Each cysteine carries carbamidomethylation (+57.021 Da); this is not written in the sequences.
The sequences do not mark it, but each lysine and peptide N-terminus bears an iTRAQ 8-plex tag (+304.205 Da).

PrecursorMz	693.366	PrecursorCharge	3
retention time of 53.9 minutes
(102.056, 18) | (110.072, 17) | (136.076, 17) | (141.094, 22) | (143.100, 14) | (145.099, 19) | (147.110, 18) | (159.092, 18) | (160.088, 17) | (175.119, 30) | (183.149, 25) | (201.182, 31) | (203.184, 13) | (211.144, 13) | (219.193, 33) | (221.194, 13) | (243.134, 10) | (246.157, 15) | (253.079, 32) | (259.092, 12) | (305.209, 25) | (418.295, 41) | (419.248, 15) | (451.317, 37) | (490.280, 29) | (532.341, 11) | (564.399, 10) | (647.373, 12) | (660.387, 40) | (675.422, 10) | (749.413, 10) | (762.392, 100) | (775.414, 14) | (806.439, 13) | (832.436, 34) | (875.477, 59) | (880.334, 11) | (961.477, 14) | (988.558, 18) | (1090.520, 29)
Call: NIDDIIEEGDGIMIAR
Estimated confidence: firm
PTMs: only the fixed ones
Share of listed intensity explained: 49%
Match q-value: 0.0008
Measured neutral mass: 2077.076 Da
Residues whose order the peaks leave open: N1-I2, G11-I12, M13-I14
Peak labels: 175.119 y1; 246.157 y2; 490.280 y4; 660.387 y6; 775.414 y7; 832.436 y8; 961.477 y9; 1090.520 y10; 532.341 b2; 647.373 b3; 762.392 b4; 875.477 b5; 988.558 b6; 243.134 internal IE; 259.092 internal EE; 102.056 Imm-E

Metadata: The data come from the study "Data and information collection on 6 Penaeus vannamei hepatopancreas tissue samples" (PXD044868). The sample originates from Penaeus vannamei. Protein digestion was performed with trypsin. The peptides were measured on Q Exactive HF.